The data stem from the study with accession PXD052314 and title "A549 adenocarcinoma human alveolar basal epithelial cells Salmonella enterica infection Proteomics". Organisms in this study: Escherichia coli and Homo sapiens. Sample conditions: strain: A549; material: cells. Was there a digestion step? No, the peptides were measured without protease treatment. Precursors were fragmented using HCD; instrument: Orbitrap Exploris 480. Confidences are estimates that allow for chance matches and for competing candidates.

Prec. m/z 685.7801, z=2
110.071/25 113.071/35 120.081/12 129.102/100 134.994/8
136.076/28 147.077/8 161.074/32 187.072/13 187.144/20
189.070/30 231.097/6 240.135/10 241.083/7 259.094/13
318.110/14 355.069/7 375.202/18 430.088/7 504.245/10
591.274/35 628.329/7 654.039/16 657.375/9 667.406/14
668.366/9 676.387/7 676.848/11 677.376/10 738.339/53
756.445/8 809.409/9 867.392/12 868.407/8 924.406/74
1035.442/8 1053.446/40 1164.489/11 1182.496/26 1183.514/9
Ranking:
- GMEEGEFSEARE [very strong, 99%]
PTMs: none
Theoretical neutral mass: 1369.5456 Da
Precursor error: +0.0 ppm
Intensity explained: 53%
Bonds covered: 8 of 11
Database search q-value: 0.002
Observed mass: 1369.546 Da
Order not fixed by the main ion series: G1-M2, A10-E12
Interpreted peaks:
mz,ion
120.081,imm. F
161.074,a2
187.072,internal-EG
189.070,b2
231.097,internal-EE-28
241.083,internal-EE-18
259.094,internal-EE
318.110,b3
375.202,y3
504.245,y4
591.274,y5
738.339,y6
867.392,y7
924.406,y8
1035.442,y9-18
1053.446,y9
1164.489,y10-18
1182.496,y10